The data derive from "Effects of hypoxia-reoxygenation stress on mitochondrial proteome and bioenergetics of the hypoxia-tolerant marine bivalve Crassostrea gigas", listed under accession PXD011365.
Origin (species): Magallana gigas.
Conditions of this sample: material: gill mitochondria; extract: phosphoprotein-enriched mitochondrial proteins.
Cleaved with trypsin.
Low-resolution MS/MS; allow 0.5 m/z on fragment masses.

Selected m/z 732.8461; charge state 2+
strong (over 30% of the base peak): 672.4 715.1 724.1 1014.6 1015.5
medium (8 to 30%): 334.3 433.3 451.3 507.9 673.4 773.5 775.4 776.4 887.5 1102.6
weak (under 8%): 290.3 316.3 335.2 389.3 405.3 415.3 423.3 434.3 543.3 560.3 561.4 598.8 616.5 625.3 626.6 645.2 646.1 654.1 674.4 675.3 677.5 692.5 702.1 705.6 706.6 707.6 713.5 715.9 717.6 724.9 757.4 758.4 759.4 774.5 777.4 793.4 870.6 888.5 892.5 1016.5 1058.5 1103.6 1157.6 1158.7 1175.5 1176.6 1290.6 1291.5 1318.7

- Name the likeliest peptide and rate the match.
  GTGFSQNTPWVDR (prob. 0.99)

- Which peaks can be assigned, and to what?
  - 290.3: y2
- 389.3: y3
- 433.3: b5-NH3
- 434.3: b5-NH3 isotope
- 560.3: b6-H2O
- 672.4: y5
- 673.4: y5 isotope
- 692.5: b7
- 724.1: precursor-H2O++
- 773.5: y6
- 774.5: y6 isotope
- 775.4: b8-H2O
- 793.4: b8
- 887.5: y7
- 888.5: y7 isotope
- 1015.5: y8
- 1016.5: y8 isotope
- 1058.5: b10-H2O
- 1102.6: y9
- 1103.6: y9 isotope
- 1157.6: b11-H2O
- 1175.5: b11
- 1176.6: b11 isotope
- 1290.6: b12

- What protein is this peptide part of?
  Glycosyl hydrolase family 13 catalytic domain-containing protein (A0A8W8I5U2), residues 488 to 500; it is shared, with other genes numbering 7.

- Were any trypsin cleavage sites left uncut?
  Zero.

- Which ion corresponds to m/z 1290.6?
  The peak at m/z 1290.6 belongs to b12, i.e. the first 12 residues (GTGFSQNTPWVD), charge 1+.